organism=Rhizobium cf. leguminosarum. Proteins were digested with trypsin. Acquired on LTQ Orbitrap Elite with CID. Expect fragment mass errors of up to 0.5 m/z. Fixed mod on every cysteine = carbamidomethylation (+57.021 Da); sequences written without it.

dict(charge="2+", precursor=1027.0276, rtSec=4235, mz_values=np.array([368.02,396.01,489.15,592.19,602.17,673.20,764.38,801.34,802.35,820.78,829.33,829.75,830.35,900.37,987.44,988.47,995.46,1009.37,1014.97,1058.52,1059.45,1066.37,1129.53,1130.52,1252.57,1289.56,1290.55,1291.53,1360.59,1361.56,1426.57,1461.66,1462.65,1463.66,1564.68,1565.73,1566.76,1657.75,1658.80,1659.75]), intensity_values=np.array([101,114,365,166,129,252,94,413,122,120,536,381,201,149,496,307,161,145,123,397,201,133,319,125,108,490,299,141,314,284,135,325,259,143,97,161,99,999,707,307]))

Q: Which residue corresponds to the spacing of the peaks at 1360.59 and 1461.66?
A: Here the gap is 101.07, a match for threonine (T) with its residue mass of 101.05.

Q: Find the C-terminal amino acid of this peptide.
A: R (arginine).

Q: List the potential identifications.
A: GPLGAPVTACAASVQAIGDAAR
Probability correct: 0.99

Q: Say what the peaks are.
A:
m/z 1657.75: y17
m/z 1658.80: y17 iso1
m/z 829.33: y17(2+)
m/z 987.44: y10
m/z 1289.56: y13
m/z 801.34: y8
m/z 1058.52: y11
m/z 489.15: y5
m/z 1461.66: y15
m/z 1129.53: y12
m/z 1360.59: y14
m/z 988.47: y10 iso1
m/z 1290.55: y13 iso1
m/z 1361.56: y14 iso1
m/z 1462.65: y15 iso1
m/z 673.20: y7
m/z 1059.45: y11 iso1
m/z 592.19: b7
m/z 995.46: b11
m/z 900.37: y9
m/z 1066.37: b12
m/z 602.17: y6
m/z 1130.52: y12 iso1
m/z 802.35: y8 iso1
m/z 396.01: b5
m/z 1252.57: b14
m/z 1564.68: b17
m/z 764.38: b9

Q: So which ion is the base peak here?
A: m/z 1657.75 is assigned as y17, that is, the last 17 residues (PVTACAASVQAIGDAAR), charge 1+.

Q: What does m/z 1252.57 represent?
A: The ion b14 accounts for m/z 1252.57: the first 14 residues (GPLGAPVTACAASV), charge 1+.

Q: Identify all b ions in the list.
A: b5, b7, b9, b11, b12, b14 and b17.

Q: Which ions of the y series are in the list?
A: y5, y6, y7, y8, y9, y10, y11, y12, y13, y14, y15 and y17.